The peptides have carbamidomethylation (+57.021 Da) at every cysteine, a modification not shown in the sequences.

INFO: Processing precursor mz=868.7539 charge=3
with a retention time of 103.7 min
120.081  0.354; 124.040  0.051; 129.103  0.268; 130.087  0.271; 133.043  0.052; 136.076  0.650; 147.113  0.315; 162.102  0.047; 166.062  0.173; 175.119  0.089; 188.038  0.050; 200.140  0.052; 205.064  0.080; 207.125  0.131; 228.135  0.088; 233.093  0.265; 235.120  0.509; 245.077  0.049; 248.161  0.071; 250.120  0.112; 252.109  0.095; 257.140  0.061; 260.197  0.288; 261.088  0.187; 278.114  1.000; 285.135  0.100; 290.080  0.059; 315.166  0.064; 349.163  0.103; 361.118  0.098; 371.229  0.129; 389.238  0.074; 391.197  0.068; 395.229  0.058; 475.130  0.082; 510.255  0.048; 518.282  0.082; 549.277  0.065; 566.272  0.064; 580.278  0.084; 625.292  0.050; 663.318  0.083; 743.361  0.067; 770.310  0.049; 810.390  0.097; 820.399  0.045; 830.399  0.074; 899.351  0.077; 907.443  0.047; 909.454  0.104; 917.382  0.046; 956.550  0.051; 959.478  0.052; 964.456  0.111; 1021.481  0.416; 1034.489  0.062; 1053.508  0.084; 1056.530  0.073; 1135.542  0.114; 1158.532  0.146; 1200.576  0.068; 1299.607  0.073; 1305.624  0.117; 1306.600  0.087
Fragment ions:
mz,ion
147.113,y1
260.197,y2
389.238,y3
518.282,y4
820.399,y8
907.443,y9
964.456,y10
1021.481,y11
1158.532,y12
1305.624,y13
278.114,b2
391.197,b3
1053.508,b9
1200.576,b10
129.103,y1-H2O
130.087,y1-NH3
371.229,y3-H2O
261.088,b2-NH3
250.120,a2
200.140,internal NL-CO
207.125,internal PH-CO
228.135,internal NL
235.120,internal PH
252.109,internal HN
257.140,internal FH-CO
285.135,internal FH
315.166,internal NSL
349.163,internal PHN
549.277,internal PHNSL
663.318,internal PHNSLN
120.081,imm. F
136.076,imm. Y
Ranked matches:
* YNLPHNSLNFVFHGGSGSSAEEIK - 0.99
Modified residues: none | Chemical formula: C116H170N32O37 | Mass error: -0.2 ppm | Explained intensity: 71% | Bond coverage: 14 of 23 | Organism: Proteus mirabilis | Neutral mass: 2603.240 Da | Order not fixed by the main ion series: Y1-N2, P4-N9, G17-A20

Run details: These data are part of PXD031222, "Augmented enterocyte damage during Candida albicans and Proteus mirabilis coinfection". The study's record names Candida albicans and Proteus mirabilis HI4320. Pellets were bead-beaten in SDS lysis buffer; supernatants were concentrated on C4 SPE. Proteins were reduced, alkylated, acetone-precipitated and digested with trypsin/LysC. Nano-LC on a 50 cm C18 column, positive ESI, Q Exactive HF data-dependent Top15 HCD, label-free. Recorded for this sample: strain: HI4320; medium: KBM cell culture medium; treatment: none (unconditioned medium); time: 5 h. The sample was digested using trypsin. Analysis was carried out on Q Exactive HF.